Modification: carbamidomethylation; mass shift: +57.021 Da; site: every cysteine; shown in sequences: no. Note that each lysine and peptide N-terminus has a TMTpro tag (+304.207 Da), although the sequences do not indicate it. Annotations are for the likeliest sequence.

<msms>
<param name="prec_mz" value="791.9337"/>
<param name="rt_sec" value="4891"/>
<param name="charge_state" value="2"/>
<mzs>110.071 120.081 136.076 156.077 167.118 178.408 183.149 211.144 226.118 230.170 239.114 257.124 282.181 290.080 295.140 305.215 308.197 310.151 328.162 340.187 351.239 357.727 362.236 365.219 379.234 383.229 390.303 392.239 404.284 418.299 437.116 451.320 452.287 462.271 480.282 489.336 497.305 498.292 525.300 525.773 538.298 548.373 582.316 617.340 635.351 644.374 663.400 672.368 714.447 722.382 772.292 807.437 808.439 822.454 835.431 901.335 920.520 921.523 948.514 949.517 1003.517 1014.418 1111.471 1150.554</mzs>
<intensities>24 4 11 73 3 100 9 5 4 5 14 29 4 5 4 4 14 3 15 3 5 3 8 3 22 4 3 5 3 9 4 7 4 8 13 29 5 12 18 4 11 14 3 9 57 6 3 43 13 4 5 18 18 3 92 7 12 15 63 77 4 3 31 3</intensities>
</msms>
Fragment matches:
mz,ion
835.43,b4
156.08,y1
948.51,b5
635.35,y6
672.37,b3
257.12,y2
110.07,H immonium
379.23,internal-PPLA
807.44,a4
808.44,a4 iso1
525.30,b2
328.16,y3
308.20,internal-IPP
239.11,y2-H2O
480.28,internal-PPLAT
920.52,a5
136.08,Y immonium
538.30,y5
617.34,y6-H2O
183.15,internal-IP-CO
362.24,b1
644.37,a3
211.14,internal-IP
497.31,a2
305.22,intact tag
282.18,internal-PLA
383.23,internal-PLAT
120.08,F immonium
310.15,y3-H2O
Top candidate: GYFYIPPLATH
Reliability: 0.99
Theoretical neutral mass: 1581.8516 Da
Backbone bonds with an ion: 9 of 10
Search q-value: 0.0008
Protein: Membrane cofactor protein (CD46, P15529)
Position in protein: 67-77
Cleavage: one end was not made by the enzyme

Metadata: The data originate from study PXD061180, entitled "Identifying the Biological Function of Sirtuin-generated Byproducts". Organism(s): Homo sapiens. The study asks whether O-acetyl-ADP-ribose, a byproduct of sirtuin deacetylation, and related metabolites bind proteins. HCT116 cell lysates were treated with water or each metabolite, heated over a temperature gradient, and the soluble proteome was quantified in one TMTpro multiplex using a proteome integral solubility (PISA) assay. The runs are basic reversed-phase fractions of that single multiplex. The sample: strain: HCT116; material: cell lysate; extract: soluble fraction after 48-58 °C heat gradient; multiplexed treatments: water control, O-acetyl-ADP-ribose, ADP-ribose, nicotinamide, NAD, AMP (1 mM each). Peptides were produced with trypsin as the protease. Acquisition: HCD on Orbitrap Fusion Lumos.